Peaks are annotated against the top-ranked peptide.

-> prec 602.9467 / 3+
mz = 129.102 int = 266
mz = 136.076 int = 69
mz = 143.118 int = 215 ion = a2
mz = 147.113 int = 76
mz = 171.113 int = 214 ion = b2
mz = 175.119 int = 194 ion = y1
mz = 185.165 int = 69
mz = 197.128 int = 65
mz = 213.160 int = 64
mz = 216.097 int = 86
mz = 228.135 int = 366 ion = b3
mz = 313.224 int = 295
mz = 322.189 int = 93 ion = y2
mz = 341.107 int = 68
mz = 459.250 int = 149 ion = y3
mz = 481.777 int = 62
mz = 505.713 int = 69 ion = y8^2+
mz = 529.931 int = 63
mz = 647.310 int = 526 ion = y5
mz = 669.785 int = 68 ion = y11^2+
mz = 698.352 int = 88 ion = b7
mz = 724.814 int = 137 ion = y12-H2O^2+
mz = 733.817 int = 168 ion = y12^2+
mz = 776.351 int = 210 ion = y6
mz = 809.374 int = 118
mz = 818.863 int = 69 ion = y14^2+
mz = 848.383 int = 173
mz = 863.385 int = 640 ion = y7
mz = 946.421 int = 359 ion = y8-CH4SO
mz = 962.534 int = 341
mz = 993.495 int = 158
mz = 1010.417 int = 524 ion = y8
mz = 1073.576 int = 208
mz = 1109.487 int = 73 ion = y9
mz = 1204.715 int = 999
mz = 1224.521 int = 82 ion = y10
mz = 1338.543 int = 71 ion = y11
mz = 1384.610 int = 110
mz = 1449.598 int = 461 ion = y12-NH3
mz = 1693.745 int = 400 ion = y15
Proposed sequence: IGGIQNDVM[+15.9949]SEGMHFR (99%)
Elemental formula: C75H119N23O25S2
Theoretical neutral mass: 1805.8189 Da
Error: -0.3 ppm
Protein match: Prohibitin (LOC113495703, A0A7E5VQE8)
Location: 57-72
Precursor neutral mass: 1805.818 Da
Order not shown by the fragments: G12-M13

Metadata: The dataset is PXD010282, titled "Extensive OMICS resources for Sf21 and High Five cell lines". Species listed for the study: Spodoptera frugiperda and Trichoplusia ni. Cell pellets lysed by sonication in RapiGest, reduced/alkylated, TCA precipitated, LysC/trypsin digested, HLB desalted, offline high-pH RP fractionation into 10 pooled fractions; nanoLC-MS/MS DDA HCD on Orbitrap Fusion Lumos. Sample details: strain: High Five; material: cells; extract: tryptic peptides, high pH reversed-phase prefractionated; method: MaxQuant Andromeda peak list, HCD FTMS. The protease used was trypsin. Fragments with a clear isotope pattern were recalculated as singly charged ions.